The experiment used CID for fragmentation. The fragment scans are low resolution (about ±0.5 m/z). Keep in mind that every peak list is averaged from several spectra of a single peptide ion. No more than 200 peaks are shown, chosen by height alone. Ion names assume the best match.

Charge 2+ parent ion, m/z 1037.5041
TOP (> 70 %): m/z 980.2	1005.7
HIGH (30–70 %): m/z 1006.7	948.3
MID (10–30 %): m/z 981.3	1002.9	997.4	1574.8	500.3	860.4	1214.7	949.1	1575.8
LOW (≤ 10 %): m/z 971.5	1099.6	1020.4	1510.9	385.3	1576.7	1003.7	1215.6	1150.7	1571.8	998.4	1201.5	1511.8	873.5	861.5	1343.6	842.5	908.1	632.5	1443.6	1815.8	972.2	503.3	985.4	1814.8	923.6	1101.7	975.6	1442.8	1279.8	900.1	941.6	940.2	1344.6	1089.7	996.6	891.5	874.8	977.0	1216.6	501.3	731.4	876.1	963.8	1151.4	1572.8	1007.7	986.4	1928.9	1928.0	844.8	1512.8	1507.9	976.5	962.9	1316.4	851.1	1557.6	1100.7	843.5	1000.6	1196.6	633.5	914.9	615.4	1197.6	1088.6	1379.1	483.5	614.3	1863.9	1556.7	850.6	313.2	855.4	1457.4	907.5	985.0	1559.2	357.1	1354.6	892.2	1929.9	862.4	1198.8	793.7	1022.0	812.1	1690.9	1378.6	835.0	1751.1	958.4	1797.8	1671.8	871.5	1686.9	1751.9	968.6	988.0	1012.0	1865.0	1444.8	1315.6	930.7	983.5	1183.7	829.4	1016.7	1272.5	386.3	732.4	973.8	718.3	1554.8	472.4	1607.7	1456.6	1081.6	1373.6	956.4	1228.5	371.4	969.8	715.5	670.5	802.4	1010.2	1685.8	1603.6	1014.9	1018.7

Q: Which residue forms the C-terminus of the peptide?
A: Lysine [K].

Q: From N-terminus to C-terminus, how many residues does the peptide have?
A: 17 amino acid residues.

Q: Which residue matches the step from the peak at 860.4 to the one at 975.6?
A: The gap is 115.2, which matches aspartate (D), residue mass 115.0.

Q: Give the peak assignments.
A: 503.3: y4 | 632.5: y5 | 731.4: y6 | 860.4: y7 | 975.6: y8 | 1574.8: y13 | 923.6: y15^2 | 980.2: y16^2 | 385.3: b3 | 500.3: b4 | 873.5: b7 | 1099.6: b9 | 1214.7: b10 | 1343.6: b11 | 1442.8: b12 | 1571.8: b13 | 1814.8: b15 | 1928.0: b16 | 842.5: y7-H2O | 386.3: b3+i | 501.3: b4+i | 633.5: y5+i | 732.4: y6+i | 861.5: y7+i | 976.5: y8+i | 1100.7: b9+i | 1215.6: b10+i | 1344.6: b11+i | 1572.8: b13+i | 1575.8: y13+i | 1815.8: b15+i | 1928.9: b16+i

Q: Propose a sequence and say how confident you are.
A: DIRDPM[+15.9949]ELLDEVENELK (prob. 0.99)

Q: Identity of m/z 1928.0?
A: The ion at m/z 1928.0 is b16, corresponding to the first 16 residues (DIRDPMELLDEVENEL), charge 1+.

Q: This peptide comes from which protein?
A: Peptide chain release factor RF3 (prfC, P0A7I4), residues 147 to 163.

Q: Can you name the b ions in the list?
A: b3, b4, b7, b9, b10, b11, b12, b13, b15 and b16.

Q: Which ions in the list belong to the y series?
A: y4, y5, y6, y7, y8, y13, y15 and y16.